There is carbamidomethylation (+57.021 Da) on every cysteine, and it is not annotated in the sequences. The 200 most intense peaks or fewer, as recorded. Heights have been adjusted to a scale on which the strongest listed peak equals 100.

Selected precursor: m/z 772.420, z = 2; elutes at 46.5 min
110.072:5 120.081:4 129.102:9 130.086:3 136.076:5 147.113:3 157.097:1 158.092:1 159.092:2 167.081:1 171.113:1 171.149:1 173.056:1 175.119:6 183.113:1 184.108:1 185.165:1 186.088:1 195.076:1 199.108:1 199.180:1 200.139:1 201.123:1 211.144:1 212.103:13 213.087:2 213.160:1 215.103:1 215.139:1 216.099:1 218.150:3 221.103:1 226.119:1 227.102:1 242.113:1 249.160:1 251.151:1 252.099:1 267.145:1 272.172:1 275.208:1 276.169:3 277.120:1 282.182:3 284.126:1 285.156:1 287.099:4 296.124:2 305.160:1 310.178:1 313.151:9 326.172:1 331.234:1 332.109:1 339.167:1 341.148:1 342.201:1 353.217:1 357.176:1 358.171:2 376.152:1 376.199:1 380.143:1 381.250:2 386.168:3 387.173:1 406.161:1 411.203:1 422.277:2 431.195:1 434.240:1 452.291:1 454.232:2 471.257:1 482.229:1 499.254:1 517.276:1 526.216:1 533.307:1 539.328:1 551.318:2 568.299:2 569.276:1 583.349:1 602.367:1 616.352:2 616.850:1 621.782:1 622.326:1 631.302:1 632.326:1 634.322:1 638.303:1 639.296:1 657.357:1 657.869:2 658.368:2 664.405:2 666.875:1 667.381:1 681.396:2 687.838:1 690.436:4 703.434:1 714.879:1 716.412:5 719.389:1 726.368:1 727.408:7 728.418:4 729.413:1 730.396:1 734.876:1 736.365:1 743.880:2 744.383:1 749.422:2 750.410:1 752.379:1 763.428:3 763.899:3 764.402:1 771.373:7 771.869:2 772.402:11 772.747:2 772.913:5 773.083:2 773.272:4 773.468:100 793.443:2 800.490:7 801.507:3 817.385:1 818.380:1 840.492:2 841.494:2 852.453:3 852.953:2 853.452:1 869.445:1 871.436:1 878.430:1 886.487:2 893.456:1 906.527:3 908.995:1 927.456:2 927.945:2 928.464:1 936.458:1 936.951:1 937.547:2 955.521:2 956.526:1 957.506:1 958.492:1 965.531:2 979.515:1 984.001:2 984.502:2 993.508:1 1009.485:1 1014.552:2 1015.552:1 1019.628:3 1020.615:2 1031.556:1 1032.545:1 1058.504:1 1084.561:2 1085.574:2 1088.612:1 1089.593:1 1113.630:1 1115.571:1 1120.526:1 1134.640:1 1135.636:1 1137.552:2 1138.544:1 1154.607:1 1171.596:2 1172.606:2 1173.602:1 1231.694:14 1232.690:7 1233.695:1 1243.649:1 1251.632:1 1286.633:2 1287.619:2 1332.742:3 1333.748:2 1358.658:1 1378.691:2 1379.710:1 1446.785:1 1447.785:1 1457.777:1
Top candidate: PNTPDILEIEFKK - strong, 90%
Modified residues: none
Formula: C71H114N16O22
Calculated monoisotopic mass: 1542.8294 Da
Protein match: Argininosuccinate synthase (ASS1, P00966)
Residues: 217-229
Taxon: Homo sapiens
Observed mass: 1542.825 Da
Order not fixed by the main ion series: D5-I6
Peak labels: 120.081: Imm-F, 129.102: y1-18, 130.086: y1-17, 147.113: y1, 184.108: a2, 195.076: b2-17, 212.103: b2, 275.208: y2, 285.156: a3, 296.124: b3-17, 313.151: b3, 326.172: int PDI, 342.201: int DIL, 422.277: y3, 533.307: y4-18, 551.318: y4, 568.299: int PDILE, 616.352: y10^2+, 616.850: y10^2+ M+1, 657.869: y11-18^2+, 658.368: y11-17^2+, 664.405: y5, 666.875: y11^2+, 793.443: y6, 906.527: y7, 1134.640: y9, 1135.636: y9 M+1, 1231.694: y10, 1232.690: y10 M+1, 1233.695: y10 M+2, 1251.632: b11-18, 1332.742: y11, 1333.748: y11 M+1, 1446.785: y12, 1447.785: y12 M+1

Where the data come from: The material is from Homo sapiens. Precursors were fragmented using HCD.